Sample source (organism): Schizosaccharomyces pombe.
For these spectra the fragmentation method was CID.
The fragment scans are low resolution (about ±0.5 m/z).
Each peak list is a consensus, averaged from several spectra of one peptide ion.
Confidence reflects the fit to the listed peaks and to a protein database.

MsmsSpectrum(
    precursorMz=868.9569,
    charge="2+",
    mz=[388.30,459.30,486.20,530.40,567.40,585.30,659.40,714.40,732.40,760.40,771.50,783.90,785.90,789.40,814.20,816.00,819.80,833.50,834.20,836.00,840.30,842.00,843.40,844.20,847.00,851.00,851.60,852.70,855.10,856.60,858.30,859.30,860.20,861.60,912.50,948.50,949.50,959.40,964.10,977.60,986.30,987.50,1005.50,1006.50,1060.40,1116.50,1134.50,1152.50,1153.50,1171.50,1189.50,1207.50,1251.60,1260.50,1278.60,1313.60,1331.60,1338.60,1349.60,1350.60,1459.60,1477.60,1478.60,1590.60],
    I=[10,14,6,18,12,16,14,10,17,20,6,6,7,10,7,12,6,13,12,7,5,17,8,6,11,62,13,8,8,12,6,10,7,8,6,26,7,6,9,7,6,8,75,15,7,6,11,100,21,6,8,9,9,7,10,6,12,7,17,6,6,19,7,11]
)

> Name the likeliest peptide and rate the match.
{"GLLDSVFGSTTEAAQLK": "very strong"}

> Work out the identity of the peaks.
388.30 [y3], 459.30 [y4], 486.20 [b5], 530.40 [y5], 567.40 [b6-18], 585.30 [b6], 659.40 [y6], 714.40 [b7-18], 732.40 [b7], 760.40 [y7], 771.50 [b8-18], 783.90 [y15^2], 789.40 [b8], 843.40 [y8-18], 858.30 [b9-18], 948.50 [y9], 959.40 [b10-18], 977.60 [b10], 987.50 [y10-18], 1005.50 [y10], 1006.50 [y10 M+1], 1060.40 [b11-18], 1134.50 [y11-18], 1152.50 [y11], 1153.50 [y11 M+1], 1189.50 [b12-18], 1207.50 [b12], 1251.60 [y12], 1260.50 [b13-18], 1278.60 [b13], 1331.60 [b14-18], 1338.60 [y13], 1349.60 [b14], 1350.60 [b14 M+1], 1459.60 [b15-18], 1477.60 [b15], 1478.60 [b15 M+1]